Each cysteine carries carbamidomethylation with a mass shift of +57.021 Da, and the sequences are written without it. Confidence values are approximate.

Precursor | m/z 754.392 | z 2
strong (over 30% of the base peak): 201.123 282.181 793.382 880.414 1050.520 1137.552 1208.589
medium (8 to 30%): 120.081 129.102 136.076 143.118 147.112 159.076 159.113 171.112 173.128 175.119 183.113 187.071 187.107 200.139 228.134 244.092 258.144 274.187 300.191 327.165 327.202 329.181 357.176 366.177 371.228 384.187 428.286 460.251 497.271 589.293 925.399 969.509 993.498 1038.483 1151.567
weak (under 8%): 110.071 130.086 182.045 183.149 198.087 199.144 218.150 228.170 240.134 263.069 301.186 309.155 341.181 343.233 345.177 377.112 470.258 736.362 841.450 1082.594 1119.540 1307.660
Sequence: LSVASGISGFEGEVR (firm)
PTMs: none | Formula: C65H106N18O23 | Calculated monoisotopic mass: 1506.7678 Da | Backbone bonds with an ion: 12 of 14 | Neutral mass: 1506.769 Da | Residues the ladder does not order: L1-S2, G12-E13
Peak identities: 120.08 is immonium F, 143.12 is internal VA-CO, 159.08 is internal AS, 159.11 is internal SV-CO, 171.11 is internal VA, 173.13 is a2, 175.12 is y1, 183.11 is b2-H2O, 187.11 is internal SV, 201.12 is b2, 240.13 is internal SVA-H2O, 258.14 is internal SVA, 274.19 is y2, 282.18 is b3-H2O, 300.19 is b3, 329.18 is internal ASGI, 343.23 is a4, 345.18 is internal SVAS, 371.23 is b4, 460.25 is y4, 497.27 is b6-H2O, 589.29 is y5, 736.36 is y6, 793.38 is y7, 880.41 is y8, 993.50 is y9, 1050.52 is y10, 1119.54 is y11-H2O, 1137.55 is y11, 1208.59 is y12, 1307.66 is y13
Likely co-fragmented peptide: DAGLLLSEEYGNAR, 2+, precursor 754.37. Ions: 187.07 is b2, 244.09 is b3, 357.18 is b4, 470.26 is b5, 925.40 is y8, 1038.48 is y9, 1151.57 is y10

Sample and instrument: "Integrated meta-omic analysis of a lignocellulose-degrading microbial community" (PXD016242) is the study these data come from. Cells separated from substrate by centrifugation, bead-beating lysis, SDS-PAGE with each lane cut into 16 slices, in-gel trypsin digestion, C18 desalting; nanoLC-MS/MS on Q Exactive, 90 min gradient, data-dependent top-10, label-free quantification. Recorded for this sample: organism: SEM1b microbial consortium (Ruminiclostridium thermocellum, Coprothermobacter proteolyticus, Methanothermobacter thermautotrophicus and others); material: cells from culture; medium: spruce cellulose medium; time: 13 h. The proteins underwent trypsin digestion. Data were collected with HCD fragmentation on Q Exactive.